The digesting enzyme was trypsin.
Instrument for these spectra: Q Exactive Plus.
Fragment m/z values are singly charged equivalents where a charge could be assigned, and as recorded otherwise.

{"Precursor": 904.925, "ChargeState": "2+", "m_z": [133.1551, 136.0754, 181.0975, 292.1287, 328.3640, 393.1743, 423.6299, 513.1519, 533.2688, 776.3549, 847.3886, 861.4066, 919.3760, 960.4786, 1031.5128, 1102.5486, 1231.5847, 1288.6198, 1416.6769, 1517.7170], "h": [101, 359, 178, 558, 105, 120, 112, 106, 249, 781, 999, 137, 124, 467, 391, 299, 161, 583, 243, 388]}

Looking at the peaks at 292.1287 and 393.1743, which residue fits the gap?
The gap comes to 101.0456. The residue that fits is threonine (T), residue mass 101.0477.

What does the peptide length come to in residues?
It contains 18 residues.

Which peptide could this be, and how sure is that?
YQTQGEAALAGADEGTAR
Conf.: 0.99

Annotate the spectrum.
136.0754 is Imm-Y; 292.1287 is b2; 393.1743 is b3; 533.2688 is y5; 776.3549 is y8; 847.3886 is y9; 960.4786 is y10; 1031.5128 is y11; 1102.5486 is y12; 1231.5847 is y13; 1288.6198 is y14; 1416.6769 is y15; 1517.7170 is y16